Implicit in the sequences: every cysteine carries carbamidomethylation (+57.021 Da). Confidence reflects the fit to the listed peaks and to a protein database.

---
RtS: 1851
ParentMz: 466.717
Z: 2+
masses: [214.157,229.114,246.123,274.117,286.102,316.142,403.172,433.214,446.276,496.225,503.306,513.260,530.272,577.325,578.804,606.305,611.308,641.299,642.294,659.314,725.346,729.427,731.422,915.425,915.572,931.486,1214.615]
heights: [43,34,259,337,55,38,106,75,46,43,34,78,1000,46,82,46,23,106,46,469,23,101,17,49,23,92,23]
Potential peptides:
  SWEPGSNR, 90%
Modified residues: none
Calculated mass: 931.4148 Da
Backbone bonds with an ion: 3 of 7
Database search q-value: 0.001
Neutral mass: 931.419 Da
Order not fixed by the main ion series: S1-W2, G5-R8
Peak annotations:
530.27,y5
659.31,y6
274.12,b2
246.12,a2
641.30,y6-H2O
433.21,y4
642.29,y6-NH3

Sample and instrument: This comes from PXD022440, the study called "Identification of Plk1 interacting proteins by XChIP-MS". Source species: Xenopus laevis. Experimental condition: material: chromatin immunoprecipitate from sperm nuclei replicated in egg extract; extract: formaldehyde cross-linked chromatin immunoprecipitation, in-gel tryptic digest. Enzyme used for proteolysis: trypsin. Acquisition instrument: TripleTOF 4600.